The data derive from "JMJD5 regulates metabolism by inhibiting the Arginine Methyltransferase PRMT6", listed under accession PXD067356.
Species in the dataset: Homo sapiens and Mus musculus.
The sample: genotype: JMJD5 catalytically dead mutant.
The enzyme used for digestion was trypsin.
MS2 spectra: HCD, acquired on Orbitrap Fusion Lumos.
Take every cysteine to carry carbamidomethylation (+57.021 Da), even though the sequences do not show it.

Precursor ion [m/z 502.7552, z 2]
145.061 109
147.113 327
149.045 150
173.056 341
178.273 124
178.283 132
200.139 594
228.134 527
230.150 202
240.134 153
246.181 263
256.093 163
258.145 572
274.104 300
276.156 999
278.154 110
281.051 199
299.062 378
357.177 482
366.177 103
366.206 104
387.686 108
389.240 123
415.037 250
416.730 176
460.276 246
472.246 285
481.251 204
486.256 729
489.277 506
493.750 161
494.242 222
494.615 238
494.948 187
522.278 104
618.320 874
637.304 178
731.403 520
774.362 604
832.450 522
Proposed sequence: [Carbamyl]-ETLEGREK, 90%
Molecular formula: C40H69N13O17; Precursor mass error: +2.4 ppm; Matched intensity: 47%; Backbone bonds with an ion: 6 of 7; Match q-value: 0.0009; Precursor neutral mass: 1003.496 Da
Assignments: y2 = 276.156 | y5 = 618.320 | y2-H2O = 258.145 | y7 = 832.450 | y6 = 731.403 | y4 = 489.277 | b1 = 173.056 | y1 = 147.113 | b2 = 274.104 | precursor-NH3++ = 494.242 | y7++ = 416.730 | b2-H2O = 256.093 | precursor-H2O++ = 493.750 | a1 = 145.061 | y6++ = 366.206